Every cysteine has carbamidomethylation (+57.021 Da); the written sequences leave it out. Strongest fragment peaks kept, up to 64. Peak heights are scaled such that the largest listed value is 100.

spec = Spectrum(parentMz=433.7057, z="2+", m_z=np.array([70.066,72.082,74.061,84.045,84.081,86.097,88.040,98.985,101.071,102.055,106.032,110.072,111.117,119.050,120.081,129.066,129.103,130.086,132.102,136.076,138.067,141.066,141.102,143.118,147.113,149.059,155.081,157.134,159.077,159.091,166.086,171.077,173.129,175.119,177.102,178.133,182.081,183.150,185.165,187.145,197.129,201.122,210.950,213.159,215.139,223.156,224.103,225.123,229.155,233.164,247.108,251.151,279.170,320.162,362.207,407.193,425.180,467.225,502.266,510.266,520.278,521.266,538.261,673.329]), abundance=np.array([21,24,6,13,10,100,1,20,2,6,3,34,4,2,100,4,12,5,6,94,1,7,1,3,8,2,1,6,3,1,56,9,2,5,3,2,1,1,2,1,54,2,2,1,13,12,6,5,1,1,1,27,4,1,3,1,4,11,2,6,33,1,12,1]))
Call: HLTDAYF [likely]
Peak annotations: Imm-T = 74.06, Imm-L/I = 86.10, Imm-D = 88.04, Imm-H = 110.07, Imm-F = 120.08, Imm-Y = 136.08, y1 = 166.09, int LT-CO = 187.15, int LT-H2O = 197.13, int LT = 215.14, a2 = 223.16, b2 = 251.15, b4 = 467.23, a5 = 510.27, b5 = 538.26

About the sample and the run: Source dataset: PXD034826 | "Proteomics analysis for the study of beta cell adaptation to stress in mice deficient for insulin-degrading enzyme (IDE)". Sample from Mus musculus. Recorded for this sample: strain: NOD; material: pancreatic islets. Protease for the digest: trypsin. The instrument was timsTOF. These are deconvoluted peaks, so an ion of higher charge, the precursor included, can appear at its 1+ m/z.